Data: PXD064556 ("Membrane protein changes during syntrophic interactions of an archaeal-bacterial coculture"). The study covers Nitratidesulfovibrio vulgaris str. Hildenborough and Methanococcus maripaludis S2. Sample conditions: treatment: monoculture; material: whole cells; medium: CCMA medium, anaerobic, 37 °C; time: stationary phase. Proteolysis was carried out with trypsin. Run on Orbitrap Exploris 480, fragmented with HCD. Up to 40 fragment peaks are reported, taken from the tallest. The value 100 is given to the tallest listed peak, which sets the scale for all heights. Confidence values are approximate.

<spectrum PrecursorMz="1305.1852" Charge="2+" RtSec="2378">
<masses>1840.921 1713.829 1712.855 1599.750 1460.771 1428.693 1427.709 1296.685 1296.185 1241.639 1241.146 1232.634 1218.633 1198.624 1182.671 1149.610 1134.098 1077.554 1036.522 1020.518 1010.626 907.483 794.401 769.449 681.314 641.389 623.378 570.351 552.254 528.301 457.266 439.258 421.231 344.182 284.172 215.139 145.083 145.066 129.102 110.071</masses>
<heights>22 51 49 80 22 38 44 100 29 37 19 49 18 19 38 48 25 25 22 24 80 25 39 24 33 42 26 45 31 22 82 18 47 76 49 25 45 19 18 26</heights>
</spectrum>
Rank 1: TLELLAQKLGDYDIEILEMHHK, probability 99%
PTMs: none
Calculated mass: 2608.3571 Da
Mass error: -0.5 ppm
Matched intensity: 71%
Bonds covered: 15 of 21
Order not fixed by the main ion series: T1-L2, K8-L9, G10-D11, Y12-D13, E18-M19, H21-K22
Assignments: 110.071 imm H | 129.102 y_1-H2O | 215.139 b_2 | 284.172 y_2 | 344.182 b_3 | 421.231 y_3 | 439.258 b_4-H2O | 457.266 b_4 | 570.351 b_5 | 623.378 b_6-H2O | 641.389 b_6 | 681.314 y_5 | 769.449 b_7 | 794.401 y_6 | 907.483 y_7 | 1010.626 b_9 | 1020.518 y_17(2+) | 1036.522 y_8 | 1149.610 y_9 | 1182.671 b_11 | 1296.185 precursor-H2O(2+) | 1296.685 precursor-NH3(2+) | 1427.709 y_11 | 1460.771 b_13 | 1599.750 y_13 | 1840.921 y_15